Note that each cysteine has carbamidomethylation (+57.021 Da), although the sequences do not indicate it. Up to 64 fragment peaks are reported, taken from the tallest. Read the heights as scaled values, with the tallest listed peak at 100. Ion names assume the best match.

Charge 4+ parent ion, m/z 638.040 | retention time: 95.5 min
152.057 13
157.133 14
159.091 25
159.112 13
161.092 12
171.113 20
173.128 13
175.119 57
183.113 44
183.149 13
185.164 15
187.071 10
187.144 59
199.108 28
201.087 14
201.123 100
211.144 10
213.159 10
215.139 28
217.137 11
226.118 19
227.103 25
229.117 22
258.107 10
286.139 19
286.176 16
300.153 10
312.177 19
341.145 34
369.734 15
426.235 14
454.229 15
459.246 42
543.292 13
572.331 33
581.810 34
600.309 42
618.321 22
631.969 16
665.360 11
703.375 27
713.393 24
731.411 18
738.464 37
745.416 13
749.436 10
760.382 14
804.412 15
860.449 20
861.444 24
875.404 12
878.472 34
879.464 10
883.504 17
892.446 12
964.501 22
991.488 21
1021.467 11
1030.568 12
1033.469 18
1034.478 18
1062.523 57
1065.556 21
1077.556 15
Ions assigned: 159.091: Imm-W; 175.119: y1; 201.123: a2; 229.117: b2; 312.177: y2; 341.145: internal-PEN; 454.229: internal-PENL; 459.246: y3; 572.331: y4; 703.375: y5; 804.412: y6; 861.444: y7; 1021.467: y8
Candidate sequences:
1. EVPENLWQKCDECGTMLFHR | strong
PTMs: only the fixed ones | Theoretical neutral mass: 2548.1297 Da | Bond coverage: 9 of 19 | Taxon: Ruegeria pomeroyi | Observed mass: 2548.131 Da | Order not shown by the fragments: E1-V2, P3-E12

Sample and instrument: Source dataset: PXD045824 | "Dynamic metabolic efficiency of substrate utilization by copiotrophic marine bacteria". Species in the dataset: Alteromonas macleodii and Ruegeria pomeroyi DSS-3. Experimental condition: strain: DSS-3; material: cells; medium: glucose + acetate. Enzymatic digestion was performed using trypsin. The instrument was Orbitrap Fusion.